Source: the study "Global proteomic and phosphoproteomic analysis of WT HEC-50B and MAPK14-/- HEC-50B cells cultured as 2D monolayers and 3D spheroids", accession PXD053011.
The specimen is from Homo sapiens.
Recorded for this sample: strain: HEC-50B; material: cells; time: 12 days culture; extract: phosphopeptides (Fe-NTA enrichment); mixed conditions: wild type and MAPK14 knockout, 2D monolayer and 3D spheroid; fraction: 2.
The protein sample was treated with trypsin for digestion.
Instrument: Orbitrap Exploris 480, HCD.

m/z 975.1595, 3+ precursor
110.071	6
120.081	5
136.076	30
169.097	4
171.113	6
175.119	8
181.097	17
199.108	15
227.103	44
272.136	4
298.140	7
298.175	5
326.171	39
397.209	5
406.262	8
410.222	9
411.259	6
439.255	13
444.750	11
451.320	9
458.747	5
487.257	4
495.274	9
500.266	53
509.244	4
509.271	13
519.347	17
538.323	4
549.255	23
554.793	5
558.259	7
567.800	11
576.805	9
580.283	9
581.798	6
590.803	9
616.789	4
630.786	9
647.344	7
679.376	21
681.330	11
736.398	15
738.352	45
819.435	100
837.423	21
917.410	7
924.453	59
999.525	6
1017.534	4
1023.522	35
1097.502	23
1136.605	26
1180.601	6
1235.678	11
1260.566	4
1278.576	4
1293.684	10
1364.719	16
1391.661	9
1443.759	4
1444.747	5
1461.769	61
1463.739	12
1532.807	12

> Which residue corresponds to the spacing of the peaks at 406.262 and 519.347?
It works out to 113.085, which fits leucine or isoleucine (L/I) (residue mass 113.084).

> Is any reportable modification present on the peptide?
Yes, report a TMTpro tag on the N-terminus, carbamidomethylation on C3 and phosphorylation on T5.

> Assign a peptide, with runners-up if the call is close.
(tmtpro)-TLC(cam)GT(ph)PTYLAPEVLVSVGTAGYNR
Match probability: 99%

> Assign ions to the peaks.
136.076,immonium Y
169.097,internal-AP
171.113,internal-PT-CO
175.119,y1
181.097,internal-PT-H2O
199.108,internal-PT
227.103,internal-PE
272.136,y2-NH3
298.140,internal-APE
326.171,internal-PEV
397.209,internal-APEV
406.262,b1
439.255,internal-PEVL
509.244,y4
519.347,b2
538.323,internal-PEVLV
580.283,y5
679.376,b3
681.330,y6
736.398,b4
738.352,y7
819.435,b5-H3PO4
837.423,y8
917.410,b5
924.453,y9
1017.534,b7-H3PO4
1023.522,y10
1097.502,b7-H2O
1136.605,y11
1180.601,b8-H3PO4
1235.678,y12
1260.566,b8-H2O
1278.576,b8
1293.684,b9-H3PO4
1364.719,y13
1391.661,b9
1443.759,y14-H2O
1444.747,y14-NH3
1461.769,y14
1532.807,y15

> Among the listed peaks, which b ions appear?
b1, b2, b3, b4, b5, b8 and b9.

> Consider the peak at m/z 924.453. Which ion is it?
The ion at m/z 924.453 is y9, corresponding to the last 9 residues (SVGTAGYNR), charge 1+.